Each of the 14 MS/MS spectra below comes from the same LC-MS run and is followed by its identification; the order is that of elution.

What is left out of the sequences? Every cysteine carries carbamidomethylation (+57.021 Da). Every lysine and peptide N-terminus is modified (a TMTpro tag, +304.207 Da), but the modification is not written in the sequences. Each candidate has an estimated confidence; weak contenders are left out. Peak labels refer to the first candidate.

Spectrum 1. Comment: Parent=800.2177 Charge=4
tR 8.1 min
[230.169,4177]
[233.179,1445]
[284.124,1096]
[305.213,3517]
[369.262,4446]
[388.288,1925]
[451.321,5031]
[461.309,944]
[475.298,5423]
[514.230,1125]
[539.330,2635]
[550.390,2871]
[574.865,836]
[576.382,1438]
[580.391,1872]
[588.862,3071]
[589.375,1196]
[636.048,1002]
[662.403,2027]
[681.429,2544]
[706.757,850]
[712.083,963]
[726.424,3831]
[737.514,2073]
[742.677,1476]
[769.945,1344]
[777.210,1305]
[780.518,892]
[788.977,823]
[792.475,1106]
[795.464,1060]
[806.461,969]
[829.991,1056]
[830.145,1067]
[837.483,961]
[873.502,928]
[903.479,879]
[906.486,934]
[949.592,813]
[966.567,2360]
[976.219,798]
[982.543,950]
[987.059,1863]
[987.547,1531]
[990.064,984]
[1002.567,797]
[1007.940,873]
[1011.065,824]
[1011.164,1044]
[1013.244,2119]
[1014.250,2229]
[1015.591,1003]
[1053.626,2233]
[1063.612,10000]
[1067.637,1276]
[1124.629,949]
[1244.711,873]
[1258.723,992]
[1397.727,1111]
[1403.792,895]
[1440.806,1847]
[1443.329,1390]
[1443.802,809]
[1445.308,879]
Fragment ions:
* 451.321 = y(1) +K
* 550.390 = y(2) +V
* 681.429 = y(3) +M
* 966.567 = y(6) +GEV
* 1063.612 = y(7) +P
* 829.991 = y(9)++ +YK
* 873.502 = y(10)++ +S
* 1011.065 = y(12)++ +FQ
* 1124.629 = y(14)++ +QV
* 737.514 = b(1) +K
* 369.262 = b(1)++
* 949.592 = b(3) +PD
* 475.298 = b(3)++
* 539.330 = b(4)++ +Q
* 588.862 = b(5)++ +V
* 662.403 = b(6)++ +F
* 726.424 = b(7)++ +Q
* 769.945 = b(8)++ +S
* 1067.637 = b(10)++ +YK
* 712.083 = b(10)+++
* 806.461 = b(13)+++ +PGE
* 1258.723 = b(14)++ +V
* 1002.567 = y(12)-NH3++
* 795.464 = precursor-H2O++++
* 284.124 = internal-PGE
* 514.230 = internal-PGEVM
* 305.213 = whole tag
Best candidate: KPDQVFQSYKPGEVMVK at M+1, probability 99%
Share of listed intensity explained: 57%

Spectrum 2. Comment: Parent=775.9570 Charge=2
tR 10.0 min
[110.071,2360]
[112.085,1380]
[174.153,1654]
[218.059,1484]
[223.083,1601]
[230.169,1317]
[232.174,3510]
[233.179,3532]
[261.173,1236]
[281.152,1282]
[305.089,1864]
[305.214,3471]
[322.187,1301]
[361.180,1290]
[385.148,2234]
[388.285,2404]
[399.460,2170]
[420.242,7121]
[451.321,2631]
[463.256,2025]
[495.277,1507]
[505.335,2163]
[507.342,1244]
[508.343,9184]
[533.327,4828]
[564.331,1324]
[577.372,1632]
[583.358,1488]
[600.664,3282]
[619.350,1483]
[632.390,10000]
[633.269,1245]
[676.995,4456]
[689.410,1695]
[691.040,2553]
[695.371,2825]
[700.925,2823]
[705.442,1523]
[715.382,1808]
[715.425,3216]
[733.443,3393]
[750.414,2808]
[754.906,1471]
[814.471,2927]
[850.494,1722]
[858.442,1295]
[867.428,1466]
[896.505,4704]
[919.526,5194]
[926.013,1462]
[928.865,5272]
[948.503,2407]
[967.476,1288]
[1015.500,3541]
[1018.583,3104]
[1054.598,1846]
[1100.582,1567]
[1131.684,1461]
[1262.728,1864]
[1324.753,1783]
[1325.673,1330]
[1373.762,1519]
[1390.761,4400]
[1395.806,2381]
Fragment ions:
* 451.321 = y(1) +K
* 508.343 = y(2) +G
* 919.526 = y(5) +TYF
* 1018.583 = y(6) +V
* 1131.684 = y(7) +L
* 420.242 = b(1) +D
* 533.327 = b(2) +L
* 632.390 = b(3) +V
* 733.443 = b(4) +T
* 896.505 = b(5) +Y
* 1100.582 = b(7) +FG
* 715.425 = b(4)-H2O
* 505.335 = a(2)
* 305.214 = whole tag
Best candidate: DLVTYFGK, probability 99%
Error: -0.4 ppm
Share of listed intensity explained: 37%

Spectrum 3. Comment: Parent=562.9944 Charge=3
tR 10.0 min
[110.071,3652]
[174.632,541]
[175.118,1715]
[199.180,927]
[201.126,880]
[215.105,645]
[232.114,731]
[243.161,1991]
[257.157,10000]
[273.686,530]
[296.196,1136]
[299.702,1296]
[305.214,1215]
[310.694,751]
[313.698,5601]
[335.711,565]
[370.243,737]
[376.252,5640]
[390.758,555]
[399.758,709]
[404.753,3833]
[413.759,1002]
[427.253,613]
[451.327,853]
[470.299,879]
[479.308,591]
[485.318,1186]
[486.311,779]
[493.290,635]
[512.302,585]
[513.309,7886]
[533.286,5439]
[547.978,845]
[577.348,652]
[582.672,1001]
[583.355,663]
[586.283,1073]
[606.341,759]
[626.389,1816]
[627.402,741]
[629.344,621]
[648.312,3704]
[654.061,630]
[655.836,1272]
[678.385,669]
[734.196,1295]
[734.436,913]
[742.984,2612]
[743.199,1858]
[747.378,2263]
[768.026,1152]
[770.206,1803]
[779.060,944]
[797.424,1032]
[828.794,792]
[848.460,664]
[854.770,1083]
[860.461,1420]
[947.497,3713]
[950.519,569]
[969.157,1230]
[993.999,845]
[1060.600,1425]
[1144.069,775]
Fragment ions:
* 175.118 = y(1) +R
* 533.286 = y(4) +VMQ
* 648.312 = y(5) +D
* 747.378 = y(6) +V
* 860.461 = y(7) +L
* 947.497 = y(8) +S
* 376.252 = b(1) +A
* 513.309 = b(2) +H
* 257.157 = b(2)++
* 626.389 = b(3) +L
* 313.698 = b(3)++
* 370.243 = b(4)++ +L
* 413.759 = b(5)++ +S
* 470.299 = b(6)++ +L
* 577.348 = b(8)++ +VD
* 404.753 = b(5)-H2O++
* 485.318 = a(2)
* 427.253 = internal-LVDV
* 110.071 = Imm-H
* 305.214 = whole tag
Best candidate: AHLLSLVDVMQR at M+1, probability 99%
Share of listed intensity explained: 60%

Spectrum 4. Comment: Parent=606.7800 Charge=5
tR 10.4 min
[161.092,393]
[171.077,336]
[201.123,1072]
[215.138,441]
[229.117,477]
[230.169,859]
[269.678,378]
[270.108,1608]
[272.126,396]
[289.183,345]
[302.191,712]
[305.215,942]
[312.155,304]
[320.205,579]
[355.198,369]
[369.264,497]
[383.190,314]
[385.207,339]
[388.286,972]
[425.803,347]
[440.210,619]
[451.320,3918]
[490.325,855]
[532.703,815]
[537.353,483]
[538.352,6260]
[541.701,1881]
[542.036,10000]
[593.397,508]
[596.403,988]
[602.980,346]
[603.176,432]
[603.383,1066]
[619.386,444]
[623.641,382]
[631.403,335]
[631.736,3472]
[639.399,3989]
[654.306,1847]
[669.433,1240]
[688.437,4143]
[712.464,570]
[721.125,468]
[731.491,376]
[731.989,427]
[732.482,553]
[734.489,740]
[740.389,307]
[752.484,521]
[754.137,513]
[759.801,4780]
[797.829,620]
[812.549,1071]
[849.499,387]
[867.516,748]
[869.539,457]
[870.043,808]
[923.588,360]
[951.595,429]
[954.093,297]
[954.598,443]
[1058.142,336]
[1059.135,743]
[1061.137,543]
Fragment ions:
* 451.320 = y(1) +K
* 538.352 = y(2) +S
* 269.678 = y(2)++
* 639.399 = y(3) +T
* 320.205 = y(3)++
* 752.484 = y(4) +L
* 867.516 = y(5) +D
* 369.264 = b(1)++ +K
* 425.803 = b(2)++ +I
* 490.325 = b(3)++ +E
* 596.403 = b(5)++ +VI
* 812.549 = b(6)++ +K
* 542.036 = b(6)+++
* 593.397 = b(8)+++ +PG
* 631.736 = b(9)+++ +D
* 669.433 = b(10)+++ +L
* 688.437 = b(11)+++ +G
* 759.801 = b(13)+++ +VD
* 849.499 = y(5)-H2O
* 602.980 = precursor-H2O^5
* 603.176 = precursor-NH3^5
* 201.123 = internal-EV-CO
* 215.138 = internal-LT
* 229.117 = internal-EV
* 270.108 = internal-PGD
* 272.126 = internal-GVD
* 383.190 = internal-PGDL
* 385.207 = internal-DLGV
* 305.215 = whole tag
Best candidate: KIEVIKPGDLGVDLTSK at M+1, probability 99%
Share of listed intensity explained: 71%

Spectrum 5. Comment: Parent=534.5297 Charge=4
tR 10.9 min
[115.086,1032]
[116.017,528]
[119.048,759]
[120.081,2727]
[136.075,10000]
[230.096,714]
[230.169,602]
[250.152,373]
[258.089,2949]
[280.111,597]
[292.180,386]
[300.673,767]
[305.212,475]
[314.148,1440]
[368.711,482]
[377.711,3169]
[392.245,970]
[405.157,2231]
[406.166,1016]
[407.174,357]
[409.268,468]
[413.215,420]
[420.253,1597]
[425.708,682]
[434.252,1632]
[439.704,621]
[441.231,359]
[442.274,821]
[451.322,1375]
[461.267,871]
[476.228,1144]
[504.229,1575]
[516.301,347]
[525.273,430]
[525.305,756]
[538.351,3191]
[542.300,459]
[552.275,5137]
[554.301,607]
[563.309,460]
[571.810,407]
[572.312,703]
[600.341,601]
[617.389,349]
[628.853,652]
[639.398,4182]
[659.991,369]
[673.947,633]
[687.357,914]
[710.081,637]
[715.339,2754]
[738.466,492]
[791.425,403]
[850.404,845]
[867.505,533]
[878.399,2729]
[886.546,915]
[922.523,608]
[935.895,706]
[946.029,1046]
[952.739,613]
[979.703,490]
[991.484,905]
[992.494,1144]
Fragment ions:
* 451.322 = y(1) +K
* 538.351 = y(2) +S
* 639.398 = y(3) +T
* 738.466 = y(4) +V
* 571.810 = y(7)++ +PCF
* 392.245 = b(1) +S
* 552.275 = b(2) +C
* 715.339 = b(3) +Y
* 878.399 = b(4) +Y
* 991.484 = b(5) +L
* 850.404 = a(4)
* 230.096 = internal-PC-CO
* 258.089 = internal-PC
* 405.157 = internal-PCF
* 407.174 = internal-CFV
* 504.229 = internal-PCFV
* 120.081 = Imm-F
* 136.075 = Imm-Y
* 305.212 = whole tag
* 572.312 = y(7)++ isotope
* 992.494 = b(5) isotope
Best candidate: SCYYLPCFVTSK at M+2, probability 99%
Share of listed intensity explained: 59%

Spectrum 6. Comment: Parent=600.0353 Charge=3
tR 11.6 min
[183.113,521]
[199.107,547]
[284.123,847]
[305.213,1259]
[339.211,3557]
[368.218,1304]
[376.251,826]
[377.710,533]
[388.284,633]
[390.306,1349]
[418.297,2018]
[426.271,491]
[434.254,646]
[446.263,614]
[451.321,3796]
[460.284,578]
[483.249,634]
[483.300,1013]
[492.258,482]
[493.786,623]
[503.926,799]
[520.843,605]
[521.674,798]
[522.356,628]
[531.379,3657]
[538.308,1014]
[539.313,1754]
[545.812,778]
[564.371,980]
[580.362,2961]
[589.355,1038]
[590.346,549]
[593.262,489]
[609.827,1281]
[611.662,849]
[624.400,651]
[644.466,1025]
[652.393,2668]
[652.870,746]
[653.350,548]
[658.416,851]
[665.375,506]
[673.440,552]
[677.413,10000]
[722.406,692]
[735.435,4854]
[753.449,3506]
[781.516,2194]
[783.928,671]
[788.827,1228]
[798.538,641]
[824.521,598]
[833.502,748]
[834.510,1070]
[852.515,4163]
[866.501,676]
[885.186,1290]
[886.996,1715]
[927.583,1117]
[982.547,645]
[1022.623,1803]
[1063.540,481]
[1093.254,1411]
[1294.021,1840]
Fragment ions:
* 451.321 = y(1) +K
* 580.362 = y(2) +E
* 677.413 = y(3) +P
* 339.211 = y(3)++
* 833.502 = y(5) +GV
* 376.251 = b(1) +A
* 539.313 = b(2) +Y
* 652.393 = b(3) +L
* 753.449 = b(4) +T
* 852.515 = b(5) +V
* 1022.623 = b(7) +LG
* 735.435 = b(4)-H2O
* 834.510 = b(5)-H2O
* 624.400 = a(3)
* 824.521 = a(5)
* 305.213 = whole tag
Best candidate: AYLTVLGVPEK, probability 99%
Error: -3.1 ppm
Share of listed intensity explained: 49%

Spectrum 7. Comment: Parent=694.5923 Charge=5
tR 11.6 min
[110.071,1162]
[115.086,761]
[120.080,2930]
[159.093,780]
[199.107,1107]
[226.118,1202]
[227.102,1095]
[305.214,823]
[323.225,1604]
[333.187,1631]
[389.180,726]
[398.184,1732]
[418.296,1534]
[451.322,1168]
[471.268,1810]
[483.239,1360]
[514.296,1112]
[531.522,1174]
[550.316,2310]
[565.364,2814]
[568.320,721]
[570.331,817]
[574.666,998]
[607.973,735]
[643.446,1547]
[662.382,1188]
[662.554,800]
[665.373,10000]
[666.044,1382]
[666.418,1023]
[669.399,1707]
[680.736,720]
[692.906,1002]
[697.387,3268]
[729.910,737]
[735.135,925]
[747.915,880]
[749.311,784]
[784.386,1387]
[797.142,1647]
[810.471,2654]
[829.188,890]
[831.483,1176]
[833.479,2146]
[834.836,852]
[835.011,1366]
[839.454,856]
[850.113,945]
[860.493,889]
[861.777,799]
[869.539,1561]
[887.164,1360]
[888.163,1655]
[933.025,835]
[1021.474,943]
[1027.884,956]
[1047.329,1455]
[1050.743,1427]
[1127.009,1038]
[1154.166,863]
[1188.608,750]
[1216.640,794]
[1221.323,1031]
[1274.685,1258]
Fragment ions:
* 471.268 = y(4)
* 568.320 = y(5) +P
* 665.373 = y(6) +P
* 333.187 = y(6)++
* 1274.685 = y(12)
* 550.316 = b(3) +GST
* 697.387 = b(4) +F
* 810.471 = b(5) +L
* 643.446 = internal-PLK
* 869.539 = internal-PEPLK
* 120.080 = Imm-F
* 305.214 = whole tag
Best candidate: GSTFLPEPLKPQAAFPPQSSLPPPAQR at M+2, probability 90%
Share of listed intensity explained: 34%

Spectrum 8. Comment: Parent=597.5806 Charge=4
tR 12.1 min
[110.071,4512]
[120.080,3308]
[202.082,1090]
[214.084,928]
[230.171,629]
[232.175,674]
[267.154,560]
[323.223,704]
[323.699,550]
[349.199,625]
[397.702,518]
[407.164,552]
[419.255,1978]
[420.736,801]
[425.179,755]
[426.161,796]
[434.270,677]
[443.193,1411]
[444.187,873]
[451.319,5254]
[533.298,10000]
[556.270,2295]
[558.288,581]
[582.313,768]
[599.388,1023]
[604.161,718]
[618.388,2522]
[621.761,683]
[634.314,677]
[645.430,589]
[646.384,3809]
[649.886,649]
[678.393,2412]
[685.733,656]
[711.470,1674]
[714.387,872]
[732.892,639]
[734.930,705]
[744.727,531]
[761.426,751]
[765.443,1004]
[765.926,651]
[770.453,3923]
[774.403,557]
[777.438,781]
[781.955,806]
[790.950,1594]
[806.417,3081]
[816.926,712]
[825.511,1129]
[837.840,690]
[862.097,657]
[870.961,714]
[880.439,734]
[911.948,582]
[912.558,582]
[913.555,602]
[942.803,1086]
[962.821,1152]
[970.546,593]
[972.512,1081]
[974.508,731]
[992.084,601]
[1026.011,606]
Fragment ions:
* 451.319 = y(1) +K
* 711.470 = y(3) +LF
* 825.511 = y(4) +N
* 790.950 = y(12)++
* 870.961 = y(13)++ +C
* 419.255 = b(1) +N
* 533.298 = b(2) +N
* 646.384 = b(3) +L
* 806.417 = b(4) +C
* 781.955 = y(12)-H2O++
* 618.388 = a(3)
* 202.082 = internal-SN
* 556.270 = internal-PSGSNI
* 120.080 = Imm-F
Best candidate: NNLCPSGSNIISNLFK at M+1, probability 99%
Share of listed intensity explained: 47%

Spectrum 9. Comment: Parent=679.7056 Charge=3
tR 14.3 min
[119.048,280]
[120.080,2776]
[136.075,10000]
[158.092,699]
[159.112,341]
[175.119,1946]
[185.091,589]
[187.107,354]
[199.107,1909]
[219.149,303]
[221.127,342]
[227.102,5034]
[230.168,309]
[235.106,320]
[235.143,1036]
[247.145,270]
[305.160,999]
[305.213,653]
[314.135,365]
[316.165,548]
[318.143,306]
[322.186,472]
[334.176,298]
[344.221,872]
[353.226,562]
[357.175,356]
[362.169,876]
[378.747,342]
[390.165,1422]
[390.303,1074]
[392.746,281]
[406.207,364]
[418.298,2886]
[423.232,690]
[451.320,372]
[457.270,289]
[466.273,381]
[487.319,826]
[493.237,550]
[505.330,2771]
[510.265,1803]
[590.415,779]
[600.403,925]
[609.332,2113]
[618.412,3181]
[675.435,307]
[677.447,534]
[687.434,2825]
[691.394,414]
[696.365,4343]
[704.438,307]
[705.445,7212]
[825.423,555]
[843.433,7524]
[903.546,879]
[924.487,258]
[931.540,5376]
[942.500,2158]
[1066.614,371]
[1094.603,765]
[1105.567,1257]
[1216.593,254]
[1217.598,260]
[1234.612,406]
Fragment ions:
* 175.119 = y(1) +R
* 322.186 = y(2) +F
* 423.232 = y(3) +T
* 510.265 = y(4) +S
* 609.332 = y(5) +V
* 696.365 = y(6) +S
* 843.433 = y(7) +F
* 942.500 = y(8) +V
* 1105.567 = y(9) +Y
* 1234.612 = y(10) +E
* 418.298 = b(1) +I
* 505.330 = b(2) +S
* 618.412 = b(3) +L
* 705.445 = b(4) +S
* 931.540 = b(6) +PE
* 1094.603 = b(7) +Y
* 158.092 = y(1)-NH3
* 305.160 = y(2)-NH3
* 406.207 = y(3)-NH3
* 493.237 = y(4)-NH3
* 825.423 = y(7)-H2O
* 924.487 = y(8)-H2O
* 1216.593 = y(10)-H2O
* 487.319 = b(2)-H2O
* 600.403 = b(3)-H2O
* 687.434 = b(4)-H2O
* 390.303 = a(1)
* 590.415 = a(3)
* 677.447 = a(4)
* 903.546 = a(6)
* 1066.614 = a(7)
* 159.112 = internal-SV-CO
* 185.091 = internal-SP
* 187.107 = internal-SV
* 199.107 = internal-PE-CO
* 219.149 = internal-VF-CO
* 227.102 = internal-PE
* 235.106 = internal-FS
* 247.145 = internal-VF
* 314.135 = internal-SPE
* 316.165 = internal-VFS-H2O
* 334.176 = internal-VFS
* 390.165 = internal-PEY
* 120.080 = Imm-F
* 136.075 = Imm-Y
* 305.213 = whole tag
* 1217.598 = y(10)-H2O isotope
Best candidate: ISLSPEYVFSVSTFR at M+1, probability 99%
Share of listed intensity explained: 92%

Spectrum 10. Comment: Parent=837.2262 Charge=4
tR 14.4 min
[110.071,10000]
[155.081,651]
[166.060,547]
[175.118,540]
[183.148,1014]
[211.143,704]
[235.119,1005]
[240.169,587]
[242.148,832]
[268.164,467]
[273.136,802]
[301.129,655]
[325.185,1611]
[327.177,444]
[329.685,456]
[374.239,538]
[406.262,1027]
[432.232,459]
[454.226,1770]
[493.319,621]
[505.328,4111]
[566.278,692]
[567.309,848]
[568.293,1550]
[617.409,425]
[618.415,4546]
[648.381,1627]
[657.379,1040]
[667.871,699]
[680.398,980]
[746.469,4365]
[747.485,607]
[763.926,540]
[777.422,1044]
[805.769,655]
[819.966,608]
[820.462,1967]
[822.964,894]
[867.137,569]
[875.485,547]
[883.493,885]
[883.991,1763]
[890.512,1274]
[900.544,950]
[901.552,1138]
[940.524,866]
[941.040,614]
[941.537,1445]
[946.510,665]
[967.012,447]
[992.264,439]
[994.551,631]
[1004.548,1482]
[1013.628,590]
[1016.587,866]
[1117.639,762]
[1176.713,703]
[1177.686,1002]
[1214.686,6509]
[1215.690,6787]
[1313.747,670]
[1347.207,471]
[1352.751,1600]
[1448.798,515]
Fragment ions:
* 175.118 = y(1) +R
* 648.381 = y(5)
* 777.422 = y(6) +E
* 890.512 = y(7) +L
* 1004.548 = y(8) +N
* 1117.639 = y(9) +I
* 1214.686 = y(10) +P
* 406.262 = b(1) +T
* 505.328 = b(2) +V
* 618.415 = b(3) +I
* 746.469 = b(4) +Q
* 900.544 = b(6) +PG
* 1013.628 = b(7) +I
* 1313.747 = b(9) +YH
* 657.379 = b(9)++
* 819.966 = b(12)++ +PDI
* 883.991 = b(13)++ +Q
* 940.524 = b(14)++ +L
* 667.871 = y(11)-NH3++
* 875.485 = b(13)-NH3++
* 155.081 = internal-PG
* 183.148 = internal-PI-CO
* 211.143 = internal-PI
* 235.119 = internal-HP
* 242.148 = internal-IQ
* 268.164 = internal-PGI
* 273.136 = internal-YH-CO
* 301.129 = internal-YH
* 325.185 = internal-PIN
* 454.226 = internal-PDIQ
* 567.309 = internal-PDIQL
* 680.398 = internal-PDIQLL
* 110.071 = Imm-H
* 820.462 = b(12)++ isotope
* 901.552 = b(6) isotope
* 1215.690 = y(10) isotope
Best candidate: TVIQPGIYHPDIQLLHPINLEFLVNR at M+2, probability 99%
Share of listed intensity explained: 77%

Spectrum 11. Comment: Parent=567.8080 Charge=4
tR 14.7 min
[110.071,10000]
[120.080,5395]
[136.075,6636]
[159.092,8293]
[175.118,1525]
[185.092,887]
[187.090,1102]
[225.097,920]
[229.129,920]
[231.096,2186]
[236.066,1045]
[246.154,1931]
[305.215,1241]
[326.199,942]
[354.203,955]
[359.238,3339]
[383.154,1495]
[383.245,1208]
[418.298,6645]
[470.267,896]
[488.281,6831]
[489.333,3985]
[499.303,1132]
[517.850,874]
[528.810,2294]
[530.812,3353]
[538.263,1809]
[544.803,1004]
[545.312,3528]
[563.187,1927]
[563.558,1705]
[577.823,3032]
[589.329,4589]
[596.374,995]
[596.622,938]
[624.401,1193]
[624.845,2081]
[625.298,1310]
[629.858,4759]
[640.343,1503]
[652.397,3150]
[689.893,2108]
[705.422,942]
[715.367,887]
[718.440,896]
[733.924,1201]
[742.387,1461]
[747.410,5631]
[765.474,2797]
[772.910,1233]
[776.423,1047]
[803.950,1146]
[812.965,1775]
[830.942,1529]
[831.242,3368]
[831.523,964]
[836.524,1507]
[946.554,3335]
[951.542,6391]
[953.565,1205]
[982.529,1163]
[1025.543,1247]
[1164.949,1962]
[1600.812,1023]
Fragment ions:
* 175.118 = y(1) +R
* 246.154 = y(2) +A
* 359.238 = y(3) +L
* 488.281 = y(4) +E
* 589.329 = y(5) +T
* 418.298 = b(1) +L
* 489.333 = b(2) +A
* 652.397 = b(3) +Y
* 765.474 = b(4) +I
* 836.524 = b(5) +A
* 951.542 = b(6) +D
* 544.803 = b(7)++ +H
* 629.858 = b(9)++ +LG
* 229.129 = y(2)-NH3
* 470.267 = y(4)-H2O
* 830.942 = b(12)-H2O++
* 624.401 = a(3)
* 231.096 = internal-TE
* 110.071 = Imm-H
* 120.080 = Imm-F
* 136.075 = Imm-Y
* 159.092 = Imm-W
* 305.215 = whole tag
Best candidate: LAYIADHLGFSWTELAR at M+1, probability 99%
Share of listed intensity explained: 56%

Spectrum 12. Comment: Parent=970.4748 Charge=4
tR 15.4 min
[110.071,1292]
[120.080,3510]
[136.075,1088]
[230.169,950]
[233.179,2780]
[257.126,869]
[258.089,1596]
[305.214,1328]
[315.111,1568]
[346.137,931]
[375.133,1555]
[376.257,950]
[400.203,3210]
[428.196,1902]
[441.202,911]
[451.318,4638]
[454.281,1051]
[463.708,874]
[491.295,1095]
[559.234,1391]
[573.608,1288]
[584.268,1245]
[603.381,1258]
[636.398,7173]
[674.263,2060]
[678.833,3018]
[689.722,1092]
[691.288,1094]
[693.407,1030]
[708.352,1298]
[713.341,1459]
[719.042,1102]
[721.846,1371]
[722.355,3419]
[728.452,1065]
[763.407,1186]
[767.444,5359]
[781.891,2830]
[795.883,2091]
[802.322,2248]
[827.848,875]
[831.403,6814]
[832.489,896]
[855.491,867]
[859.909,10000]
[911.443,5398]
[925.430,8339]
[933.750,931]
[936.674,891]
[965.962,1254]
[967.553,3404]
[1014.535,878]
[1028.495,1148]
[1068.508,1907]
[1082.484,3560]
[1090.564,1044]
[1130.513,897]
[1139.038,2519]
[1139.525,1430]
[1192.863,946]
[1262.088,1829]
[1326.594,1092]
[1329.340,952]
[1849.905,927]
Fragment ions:
* 451.318 = y(1) +K
* 636.398 = y(3) +GQ
* 767.444 = y(4) +M
* 967.553 = y(6) +SL
* 376.257 = b(1) +A
* 603.381 = b(3) +QV
* 763.407 = b(4) +C
* 1090.564 = b(7) +QQA
* 678.833 = b(9)++ +EH
* 722.355 = b(10)++ +S
* 795.883 = b(11)++ +F
* 831.403 = b(12)++ +A
* 859.909 = b(13)++ +G
* 925.430 = b(14)++ +M
* 1082.484 = b(17)++ +PCG
* 1139.038 = b(18)++ +I
* 713.341 = b(10)-H2O++
* 1130.513 = b(18)-NH3++
* 965.962 = precursor-NH3++++
* 257.126 = internal-QQ
* 258.089 = internal-PC
* 315.111 = internal-PCG
* 375.133 = internal-MDQ
* 428.196 = internal-PCGI
* 559.234 = internal-PCGIM
* 674.263 = internal-PCGIMD
* 110.071 = Imm-H
* 120.080 = Imm-F
* 305.214 = whole tag
Best candidate: AQVCQQAEHSFAGMPCGIMDQFISLMGQK at M+1, probability 99%
Share of listed intensity explained: 63%

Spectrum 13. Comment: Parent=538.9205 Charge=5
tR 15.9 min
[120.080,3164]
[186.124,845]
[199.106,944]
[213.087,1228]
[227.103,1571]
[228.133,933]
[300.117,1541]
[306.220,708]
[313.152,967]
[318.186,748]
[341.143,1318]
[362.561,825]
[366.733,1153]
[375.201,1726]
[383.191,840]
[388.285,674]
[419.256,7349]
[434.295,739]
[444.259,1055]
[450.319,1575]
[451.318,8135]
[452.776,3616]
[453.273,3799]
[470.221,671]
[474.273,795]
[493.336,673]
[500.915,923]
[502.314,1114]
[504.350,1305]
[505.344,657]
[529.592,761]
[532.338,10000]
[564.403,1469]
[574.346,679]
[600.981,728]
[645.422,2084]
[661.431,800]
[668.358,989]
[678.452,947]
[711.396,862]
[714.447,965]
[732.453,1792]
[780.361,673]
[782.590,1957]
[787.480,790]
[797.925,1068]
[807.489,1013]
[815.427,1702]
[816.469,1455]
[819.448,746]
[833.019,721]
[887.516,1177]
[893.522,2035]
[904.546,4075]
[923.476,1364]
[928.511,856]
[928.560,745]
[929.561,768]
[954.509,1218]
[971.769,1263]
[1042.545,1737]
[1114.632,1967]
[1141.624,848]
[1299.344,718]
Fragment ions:
* 451.318 = y(1) +K
* 564.403 = y(2) +L
* 678.452 = y(3) +N
* 807.489 = y(4) +E
* 904.546 = y(5) +P
* 452.776 = y(5)++
* 502.314 = y(6)++ +V
* 419.256 = b(1) +N
* 532.338 = b(2) +L
* 645.422 = b(3) +I
* 732.453 = b(4) +S
* 1114.632 = b(8)
* 434.295 = y(1)-NH3
* 661.431 = y(3)-NH3
* 887.516 = y(5)-NH3
* 444.259 = y(5)-NH3++
* 714.447 = b(4)-H2O
* 504.350 = a(2)
* 199.106 = internal-PE-CO
* 213.087 = internal-PD
* 227.103 = internal-PE
* 228.133 = internal-LN
* 300.117 = internal-SPD
* 341.143 = internal-PEN
* 375.201 = internal-FLN
* 383.191 = internal-PDLG
* 474.273 = internal-VFLN
* 120.080 = Imm-F
* 453.273 = y(5)++ isotope
Best candidate: NLISPDLGVVFLNVPENLK at M+1, probability 99%
Share of listed intensity explained: 66%

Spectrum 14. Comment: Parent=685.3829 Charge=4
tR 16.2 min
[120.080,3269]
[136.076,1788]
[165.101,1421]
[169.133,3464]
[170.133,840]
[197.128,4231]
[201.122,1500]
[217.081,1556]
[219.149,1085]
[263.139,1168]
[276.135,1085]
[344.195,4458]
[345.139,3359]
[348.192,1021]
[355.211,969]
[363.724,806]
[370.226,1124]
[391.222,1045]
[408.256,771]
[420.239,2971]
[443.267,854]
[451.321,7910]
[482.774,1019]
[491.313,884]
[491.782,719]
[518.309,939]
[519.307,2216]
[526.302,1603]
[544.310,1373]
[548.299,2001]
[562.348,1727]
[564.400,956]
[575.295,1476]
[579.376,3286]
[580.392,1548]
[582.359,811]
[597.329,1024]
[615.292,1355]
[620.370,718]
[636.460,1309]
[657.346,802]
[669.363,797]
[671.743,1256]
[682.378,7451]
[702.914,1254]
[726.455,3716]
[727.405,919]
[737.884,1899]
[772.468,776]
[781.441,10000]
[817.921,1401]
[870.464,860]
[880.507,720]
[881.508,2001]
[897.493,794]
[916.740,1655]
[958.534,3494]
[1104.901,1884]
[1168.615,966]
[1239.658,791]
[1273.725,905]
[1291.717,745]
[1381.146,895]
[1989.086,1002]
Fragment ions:
* 451.321 = y(1) +K
* 579.376 = y(2) +Q
* 726.455 = y(3) +F
* 363.724 = y(3)++
* 958.534 = y(5) +TM
* 420.239 = b(1) +D
* 519.307 = b(2) +V
* 682.378 = b(3) +Y
* 781.441 = b(4) +V
* 880.507 = b(5) +V
* 562.348 = y(2)-NH3
* 355.211 = y(3)-NH3++
* 870.464 = y(12)-NH3++
* 491.313 = a(2)
* 169.133 = internal-PV-CO
* 197.128 = internal-PV
* 201.122 = internal-VT
* 217.081 = internal-TD
* 263.139 = internal-VY
* 276.135 = internal-FQ
* 344.195 = internal-PVF
* 345.139 = internal-TDQ
* 348.192 = internal-FVT
* 443.267 = internal-PVFV
* 544.310 = internal-PVFVT
* 120.080 = Imm-F
* 136.076 = Imm-Y
* 881.508 = b(5) isotope
Best candidate: DVYVVTDQIPVFVTMFQK at M+1, probability 99%
Share of listed intensity explained: 66%

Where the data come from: Biological source: Homo sapiens. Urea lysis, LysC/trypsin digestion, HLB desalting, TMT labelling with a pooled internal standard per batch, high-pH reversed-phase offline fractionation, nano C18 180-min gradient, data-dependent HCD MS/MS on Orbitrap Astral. Experimental condition: run type: fraction series; material: spinal cord tissue; extract: high-pH reversed-phase peptide fraction; fraction: 28. Cleavage enzyme: trypsin. The fragmentation method was HCD, and the measurements were made on Orbitrap Astral.